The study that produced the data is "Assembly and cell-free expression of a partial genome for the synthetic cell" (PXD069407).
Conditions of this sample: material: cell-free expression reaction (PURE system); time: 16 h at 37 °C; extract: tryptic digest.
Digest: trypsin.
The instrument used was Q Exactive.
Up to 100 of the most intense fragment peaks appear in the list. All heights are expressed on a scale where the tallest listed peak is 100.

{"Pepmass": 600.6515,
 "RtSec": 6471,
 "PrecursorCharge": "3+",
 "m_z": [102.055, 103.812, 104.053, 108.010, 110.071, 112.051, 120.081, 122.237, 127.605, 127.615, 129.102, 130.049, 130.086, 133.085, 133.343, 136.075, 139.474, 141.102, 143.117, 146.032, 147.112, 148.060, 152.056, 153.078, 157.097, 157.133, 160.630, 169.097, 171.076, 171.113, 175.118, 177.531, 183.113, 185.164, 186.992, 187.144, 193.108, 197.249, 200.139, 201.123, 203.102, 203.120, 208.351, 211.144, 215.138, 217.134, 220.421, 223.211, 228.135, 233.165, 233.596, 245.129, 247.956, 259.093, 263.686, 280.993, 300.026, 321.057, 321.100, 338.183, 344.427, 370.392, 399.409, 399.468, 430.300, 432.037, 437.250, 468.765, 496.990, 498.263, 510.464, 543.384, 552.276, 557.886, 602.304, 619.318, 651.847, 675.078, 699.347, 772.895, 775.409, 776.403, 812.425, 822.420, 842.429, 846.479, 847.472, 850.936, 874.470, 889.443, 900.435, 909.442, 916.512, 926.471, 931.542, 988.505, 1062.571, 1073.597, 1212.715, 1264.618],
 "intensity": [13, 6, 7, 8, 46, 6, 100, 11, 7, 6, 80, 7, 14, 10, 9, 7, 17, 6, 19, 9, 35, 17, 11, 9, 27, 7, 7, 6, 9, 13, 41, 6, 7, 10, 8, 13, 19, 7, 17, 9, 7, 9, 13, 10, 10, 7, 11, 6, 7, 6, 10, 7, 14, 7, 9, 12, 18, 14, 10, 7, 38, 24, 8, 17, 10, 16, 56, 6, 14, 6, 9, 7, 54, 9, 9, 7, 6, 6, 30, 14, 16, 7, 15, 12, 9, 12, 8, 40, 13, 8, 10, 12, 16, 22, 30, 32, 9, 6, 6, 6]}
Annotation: -
Proposed sequence: unassigned
Neutral mass: 1798.933 Da